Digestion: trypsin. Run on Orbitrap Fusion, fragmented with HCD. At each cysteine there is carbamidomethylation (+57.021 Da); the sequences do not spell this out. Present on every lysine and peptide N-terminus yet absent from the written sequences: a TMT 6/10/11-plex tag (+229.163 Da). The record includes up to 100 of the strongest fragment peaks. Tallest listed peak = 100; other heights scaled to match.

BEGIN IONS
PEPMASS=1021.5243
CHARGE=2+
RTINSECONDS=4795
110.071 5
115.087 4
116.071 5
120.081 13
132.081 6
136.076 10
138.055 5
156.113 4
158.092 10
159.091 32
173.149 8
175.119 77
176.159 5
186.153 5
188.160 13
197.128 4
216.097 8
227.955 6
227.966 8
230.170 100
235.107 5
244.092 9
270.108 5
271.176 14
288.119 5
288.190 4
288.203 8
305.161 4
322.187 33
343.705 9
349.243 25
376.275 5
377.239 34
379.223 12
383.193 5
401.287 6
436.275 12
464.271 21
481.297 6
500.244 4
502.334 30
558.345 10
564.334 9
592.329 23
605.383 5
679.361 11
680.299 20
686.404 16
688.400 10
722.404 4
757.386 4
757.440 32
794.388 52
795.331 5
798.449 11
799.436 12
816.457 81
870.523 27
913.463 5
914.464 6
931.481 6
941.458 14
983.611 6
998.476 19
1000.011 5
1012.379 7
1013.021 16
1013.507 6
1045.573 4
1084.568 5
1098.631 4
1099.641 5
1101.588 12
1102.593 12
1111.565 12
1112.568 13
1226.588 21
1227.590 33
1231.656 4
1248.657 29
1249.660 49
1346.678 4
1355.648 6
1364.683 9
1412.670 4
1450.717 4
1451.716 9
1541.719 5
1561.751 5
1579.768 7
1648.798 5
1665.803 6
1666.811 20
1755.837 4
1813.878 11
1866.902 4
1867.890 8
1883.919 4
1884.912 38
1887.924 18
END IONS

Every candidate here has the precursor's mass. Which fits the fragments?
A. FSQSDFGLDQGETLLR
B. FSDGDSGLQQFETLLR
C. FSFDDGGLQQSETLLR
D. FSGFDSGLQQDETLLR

FSQSDFGLDQGETLLR, option A. b and y ions matched in the spectrum: 20 for A, 8 for B, 8 for C and 8 for D.

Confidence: 99%
Matched peaks: 230.170 (tag ion), 816.457 (y7), 175.119 (y1), 794.388 (b5), 377.239 (b1), 502.334 (y4), 1248.657 (y11), 349.243 (a1), 592.329 (b3), 464.271 (b2), 1226.588 (b9), 998.476 (b7), 941.458 (b6), 271.176 (y2-NH3), 120.081 (imm(F)), 1112.568 (b8 isotope), 1111.565 (b8), 436.275 (a2), 1102.593 (y10 isotope), 799.436 (y7-NH3), 1101.588 (y10), 798.449 (y7-H2O), 679.361 (b4), 158.092 (y1-NH3), 688.400 (y6), 564.334 (a3), 244.092 (int. DQ), 288.203 (y2), 216.097 (int. SQ), 914.464 (y8-NH3), 931.481 (y8), 1665.803 (y15), 401.287 (y3), 1084.568 (y10-NH3), 270.108 (int. GET-H2O), 288.119 (int. GET), 913.463 (a6), 1561.751 (y14-NH3), 1450.717 (y13)